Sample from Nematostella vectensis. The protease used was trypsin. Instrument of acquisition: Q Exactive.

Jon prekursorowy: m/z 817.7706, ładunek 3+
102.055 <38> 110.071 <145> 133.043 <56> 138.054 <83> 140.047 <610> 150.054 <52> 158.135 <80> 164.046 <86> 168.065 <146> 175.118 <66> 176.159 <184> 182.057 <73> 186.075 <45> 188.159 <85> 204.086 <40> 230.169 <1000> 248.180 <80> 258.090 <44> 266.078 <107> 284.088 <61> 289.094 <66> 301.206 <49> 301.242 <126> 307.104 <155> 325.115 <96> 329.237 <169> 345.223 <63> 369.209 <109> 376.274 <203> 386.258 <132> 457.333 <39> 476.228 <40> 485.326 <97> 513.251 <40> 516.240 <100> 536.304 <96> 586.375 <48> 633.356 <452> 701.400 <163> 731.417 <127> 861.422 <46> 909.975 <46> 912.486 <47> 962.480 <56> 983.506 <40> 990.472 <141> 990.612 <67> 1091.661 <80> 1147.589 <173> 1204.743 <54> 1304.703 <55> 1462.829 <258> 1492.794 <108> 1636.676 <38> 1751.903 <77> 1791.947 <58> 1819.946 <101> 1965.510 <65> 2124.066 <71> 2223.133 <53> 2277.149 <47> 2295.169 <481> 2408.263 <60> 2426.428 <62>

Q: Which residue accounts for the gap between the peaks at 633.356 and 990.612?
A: The gap amounts to 357.256; the matching residue is lysine (K) with a TMT 6/10/11-plex tag at residue mass 357.258.

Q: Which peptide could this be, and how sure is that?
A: [+229.1629]-VGVTDC[+57.0215]EPC[+57.0215]LTK[+229.1629]PC[+57.0215]K[+229.1629] (confidence 99%)

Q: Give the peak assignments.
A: 230.169 [cleaved tag], 633.356 [y(3)], 376.274 [y(1)], 329.237 [b(1)], 701.400 [b(5)], 990.472 [b(7)], 386.258 [b(2)], 731.417 [y(8)^2], 301.242 [a(1)], 485.326 [b(3)], 536.304 [y(2)], 1091.661 [y(5)], 990.612 [y(4)], 133.043 [immonium C(cam)], 962.480 [a(7)], 1204.743 [y(6)], 586.375 [b(4)], 909.975 [b(12)^2], 457.333 [a(3)], 102.055 [immonium E]

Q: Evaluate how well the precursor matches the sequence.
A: Calculated m/z 817.7719 implies an error of -1.6 ppm.